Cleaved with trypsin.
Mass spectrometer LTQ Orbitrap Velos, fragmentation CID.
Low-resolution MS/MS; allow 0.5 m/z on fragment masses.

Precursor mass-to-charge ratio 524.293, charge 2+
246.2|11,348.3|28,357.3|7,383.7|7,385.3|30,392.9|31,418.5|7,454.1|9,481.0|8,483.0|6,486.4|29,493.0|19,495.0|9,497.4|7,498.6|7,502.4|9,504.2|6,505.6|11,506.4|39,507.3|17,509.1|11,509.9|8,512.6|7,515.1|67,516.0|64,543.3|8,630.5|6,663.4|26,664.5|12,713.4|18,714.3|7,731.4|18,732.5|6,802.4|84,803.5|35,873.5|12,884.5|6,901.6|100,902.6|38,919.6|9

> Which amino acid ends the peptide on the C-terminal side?
K, lysine.

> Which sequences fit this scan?
1) RLDSASTAVK | 99%

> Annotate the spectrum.
246.2 -> y2, 357.3 -> a3, 385.3 -> b3, 418.5 -> y4, 454.1 -> b4-H2O, 515.1 -> precursor-H2O(2+), 543.3 -> b5, 630.5 -> b6, 663.4 -> y7, 664.5 -> y7 M+1, 713.4 -> b7-H2O, 731.4 -> b7, 732.5 -> b7 M+1, 802.4 -> b8, 803.5 -> b8 M+1, 873.5 -> a9 or y9-H2O, 884.5 -> b9-NH3, 901.6 -> b9, 902.6 -> b9 M+1

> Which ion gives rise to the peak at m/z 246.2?
m/z 246.2 is y2: the last 2 residues (VK), charge 1+.

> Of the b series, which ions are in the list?
b3, b5, b6, b7, b8 and b9.